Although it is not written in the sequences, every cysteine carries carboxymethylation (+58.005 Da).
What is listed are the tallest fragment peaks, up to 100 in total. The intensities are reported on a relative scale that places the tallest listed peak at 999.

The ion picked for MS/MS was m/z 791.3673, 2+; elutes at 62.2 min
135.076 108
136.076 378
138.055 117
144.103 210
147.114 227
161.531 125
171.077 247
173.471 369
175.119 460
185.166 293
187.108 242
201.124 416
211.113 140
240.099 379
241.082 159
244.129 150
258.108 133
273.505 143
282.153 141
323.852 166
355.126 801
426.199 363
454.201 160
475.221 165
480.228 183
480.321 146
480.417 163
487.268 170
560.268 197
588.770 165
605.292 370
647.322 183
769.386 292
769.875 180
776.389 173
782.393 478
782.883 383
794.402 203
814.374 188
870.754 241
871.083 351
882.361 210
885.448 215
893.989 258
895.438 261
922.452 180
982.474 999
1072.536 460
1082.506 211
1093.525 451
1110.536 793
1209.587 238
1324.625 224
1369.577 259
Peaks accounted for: 147.114 = y1 | 647.322 = y5 | 794.402 = y6 | 895.438 = y7 | 982.474 = y8 | 1110.536 = y9 | 1209.587 = y10 | 605.292 = y10²⁺ | 1324.625 = y11 | 258.108 = b2 | 776.389 = y6-H2O | 1093.525 = y9-NH3 | 240.099 = b2-H2O | 241.082 = b2-NH3 | 355.126 = b3-H2O | 454.201 = b4-H2O
Possible identities:
  EQDVQSTFEEIEK (confidence 99%)
Elemental formula: C67H104N16O28
Precursor error: -0.3 ppm
Bonds covered: 8 of 12
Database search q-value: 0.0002
Species: Sus scrofa
Observed mass: 1580.720 Da
Residues the ladder does not order: E1-Q2, E9-E12

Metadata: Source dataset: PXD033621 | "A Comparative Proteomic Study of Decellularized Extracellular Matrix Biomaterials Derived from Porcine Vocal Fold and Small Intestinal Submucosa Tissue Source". organism=Sus scrofa. The study compares the proteomes of decellularized extracellular matrix (dECM) biomaterials from two porcine tissue sources. Native vocal fold tissue, vocal fold dECM, and a commercial small intestinal submucosa dECM were each analysed in six runs. Sample conditions: material: vocal fold; treatment: decellularized. The enzyme used for digestion was trypsin. The instrument in this experiment was Orbitrap Fusion.